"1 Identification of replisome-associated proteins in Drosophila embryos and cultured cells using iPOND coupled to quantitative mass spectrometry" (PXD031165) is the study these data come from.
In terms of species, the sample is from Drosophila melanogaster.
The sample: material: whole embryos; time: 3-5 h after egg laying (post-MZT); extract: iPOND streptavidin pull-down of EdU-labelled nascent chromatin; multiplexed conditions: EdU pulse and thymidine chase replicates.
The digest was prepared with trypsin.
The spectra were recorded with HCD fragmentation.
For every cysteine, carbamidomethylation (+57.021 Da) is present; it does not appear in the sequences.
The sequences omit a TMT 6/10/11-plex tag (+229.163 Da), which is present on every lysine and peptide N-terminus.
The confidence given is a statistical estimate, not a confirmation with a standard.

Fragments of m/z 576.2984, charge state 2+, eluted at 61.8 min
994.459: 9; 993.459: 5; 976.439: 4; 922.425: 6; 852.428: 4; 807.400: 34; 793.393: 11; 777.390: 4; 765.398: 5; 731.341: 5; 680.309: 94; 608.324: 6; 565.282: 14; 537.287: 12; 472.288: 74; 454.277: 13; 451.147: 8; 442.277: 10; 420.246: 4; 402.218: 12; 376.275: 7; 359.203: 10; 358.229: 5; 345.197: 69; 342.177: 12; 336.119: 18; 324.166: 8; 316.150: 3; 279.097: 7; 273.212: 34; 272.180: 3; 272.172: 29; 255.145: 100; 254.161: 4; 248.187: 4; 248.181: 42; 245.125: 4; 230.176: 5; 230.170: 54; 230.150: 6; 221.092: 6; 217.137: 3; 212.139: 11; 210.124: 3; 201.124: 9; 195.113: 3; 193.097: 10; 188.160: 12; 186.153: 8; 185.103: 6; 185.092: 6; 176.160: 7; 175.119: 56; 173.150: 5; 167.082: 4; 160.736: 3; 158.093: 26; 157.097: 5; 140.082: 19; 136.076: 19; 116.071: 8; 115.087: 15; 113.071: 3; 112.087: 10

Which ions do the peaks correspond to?
mz,ion
255.145,y2-NH3+
680.309,b4+
472.288,y4+
345.197,b1+
175.119,y1+
230.170,cleaved tag
807.400,y7+
272.172,y2+
158.093,y1-NH3+
136.076,imm. Y
336.119,int(GYD)
565.282,b3+
454.277,y4-H2O+
537.287,a3+
342.177,y3-NH3+
402.218,b2+
793.393,b5+
359.203,y3+
112.087,imm. R-NH3
193.097,int(GY-CO)
201.124,int(LS)
279.097,int(YD)
221.092,int(GY)
185.092,int(SP)
157.097,int(SP-CO)
765.398,a5+
167.082,int(SP-H2O)
254.161,y2-H2O+
316.150,int(DLS)

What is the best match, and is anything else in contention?
  N(deam)GYDLSPR, probability 0.99

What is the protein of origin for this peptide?
Proteasome subunit beta (Prosbeta4, Q9VJJ0), residues 71 to 78.